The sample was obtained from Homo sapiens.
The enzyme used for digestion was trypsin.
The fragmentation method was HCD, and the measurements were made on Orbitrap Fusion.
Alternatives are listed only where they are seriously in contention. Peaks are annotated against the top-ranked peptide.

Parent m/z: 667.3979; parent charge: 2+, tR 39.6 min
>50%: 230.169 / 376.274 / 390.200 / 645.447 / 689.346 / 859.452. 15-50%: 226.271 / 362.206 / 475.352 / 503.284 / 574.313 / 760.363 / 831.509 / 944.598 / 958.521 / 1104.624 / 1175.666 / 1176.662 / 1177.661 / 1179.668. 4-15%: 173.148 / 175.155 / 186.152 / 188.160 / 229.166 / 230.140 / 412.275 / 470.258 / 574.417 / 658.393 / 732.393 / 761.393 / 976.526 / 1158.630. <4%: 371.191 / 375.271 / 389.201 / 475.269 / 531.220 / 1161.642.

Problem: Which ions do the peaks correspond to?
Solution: whole tag at 230.169 | b4 at 689.346 | y1 at 376.274 | b1 at 390.200 | y4 at 645.447 | b6 at 859.452 | b2 at 503.284 | a1 at 362.206 | y6 at 831.509 | b7 at 958.521 | b3 at 574.313 | y7 at 944.598 | y3 at 574.417 | precursor-H2O^2 at 658.393 | int(LADA) at 371.191

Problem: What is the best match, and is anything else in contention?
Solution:
* [TMT6plex]-C[Carbamidomethyl]LADAVVK[TMT6plex], 99%

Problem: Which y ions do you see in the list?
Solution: y1, y3, y4, y6 and y7.

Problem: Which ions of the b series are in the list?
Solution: b1, b2, b3, b4, b6 and b7.